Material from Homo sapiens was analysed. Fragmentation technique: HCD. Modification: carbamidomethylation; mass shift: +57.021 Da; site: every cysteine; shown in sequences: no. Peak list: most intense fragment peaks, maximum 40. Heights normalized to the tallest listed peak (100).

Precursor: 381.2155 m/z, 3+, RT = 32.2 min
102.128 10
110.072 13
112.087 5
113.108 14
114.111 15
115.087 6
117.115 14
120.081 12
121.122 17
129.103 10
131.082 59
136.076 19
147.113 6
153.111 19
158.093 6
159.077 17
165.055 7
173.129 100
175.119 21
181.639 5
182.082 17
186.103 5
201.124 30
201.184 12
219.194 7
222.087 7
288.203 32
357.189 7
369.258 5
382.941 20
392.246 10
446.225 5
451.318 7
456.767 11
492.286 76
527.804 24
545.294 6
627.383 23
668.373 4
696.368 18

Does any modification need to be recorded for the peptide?
No, there is none to report.

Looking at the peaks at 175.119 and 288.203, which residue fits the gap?
Delta = 113.084; match: leucine or isoleucine (L/I) (residue mass 113.084).

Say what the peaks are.
112.087 [Imm-R-NH3]; 131.082 [a2]; 158.093 [y1-NH3]; 159.077 [b2]; 175.119 [y1]; 288.203 [y2]; 357.189 [internal-AER]; 392.246 [y6^2]; 456.767 [y7^2]; 492.286 [y8^2]; 527.804 [y9^2]; 627.383 [y5]

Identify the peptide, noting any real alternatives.
SAAERPLEIR, probability 0.99